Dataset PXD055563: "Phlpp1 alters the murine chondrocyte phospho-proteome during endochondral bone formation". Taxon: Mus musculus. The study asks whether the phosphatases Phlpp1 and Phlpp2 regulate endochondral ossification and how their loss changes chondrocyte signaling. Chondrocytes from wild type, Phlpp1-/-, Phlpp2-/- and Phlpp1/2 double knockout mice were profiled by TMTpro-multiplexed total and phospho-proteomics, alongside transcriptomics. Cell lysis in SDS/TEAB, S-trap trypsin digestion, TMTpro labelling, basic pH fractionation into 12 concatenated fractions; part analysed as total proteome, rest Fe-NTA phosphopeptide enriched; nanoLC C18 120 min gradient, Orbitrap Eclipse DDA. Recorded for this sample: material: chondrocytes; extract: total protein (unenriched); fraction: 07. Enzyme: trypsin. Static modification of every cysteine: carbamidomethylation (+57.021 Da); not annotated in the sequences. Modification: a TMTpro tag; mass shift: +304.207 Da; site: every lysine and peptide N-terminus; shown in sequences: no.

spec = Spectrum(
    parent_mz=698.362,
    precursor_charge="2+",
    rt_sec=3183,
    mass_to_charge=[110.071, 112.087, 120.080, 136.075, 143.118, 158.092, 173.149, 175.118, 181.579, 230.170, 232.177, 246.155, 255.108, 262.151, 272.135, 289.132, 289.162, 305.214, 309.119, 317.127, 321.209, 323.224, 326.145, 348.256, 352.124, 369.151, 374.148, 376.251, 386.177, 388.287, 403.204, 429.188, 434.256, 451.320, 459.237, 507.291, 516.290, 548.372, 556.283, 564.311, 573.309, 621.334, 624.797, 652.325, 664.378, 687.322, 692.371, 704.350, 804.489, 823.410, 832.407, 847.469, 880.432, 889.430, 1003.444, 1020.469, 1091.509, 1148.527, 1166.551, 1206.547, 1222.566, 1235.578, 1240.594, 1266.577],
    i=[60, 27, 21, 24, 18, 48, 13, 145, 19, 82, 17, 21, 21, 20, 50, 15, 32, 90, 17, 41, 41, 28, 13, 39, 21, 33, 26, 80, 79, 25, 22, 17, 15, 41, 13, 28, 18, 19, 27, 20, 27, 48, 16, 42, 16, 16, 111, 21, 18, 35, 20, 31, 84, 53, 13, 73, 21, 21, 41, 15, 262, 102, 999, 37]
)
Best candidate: AMGGAMGINNR (99%)
Formula: C50[13C]7H99N17[15N]2O17S2
Backbone bonds with an ion: 10 of 10
Source protein: Non-POU domain-containing octamer-binding protein (Nono, Q99K48)
Organism: Mus musculus
Peak identities: 112.087 immonium R-NH3 | 158.092 y1-NH3+ | 175.118 y1+ | 272.135 y2-NH3+ | 289.162 y2+ | 305.214 cleaved tag | 317.127 internal MGGA | 348.256 a1+ | 376.251 b1+ | 386.177 y3-NH3+ | 403.204 y3+ | 507.291 b2+ | 516.290 y4+ | 556.283 y5-NH3+ | 564.311 b3+ | 573.309 y5+ | 621.334 b4+ | 664.378 a5+ | 687.322 y6-NH3+ | 692.371 b5+ | 704.350 y6+ | 823.410 b6+ | 832.407 y8+ | 880.432 b7+ | 889.430 y9+ | 1003.444 y10-NH3+ | 1020.469 y10+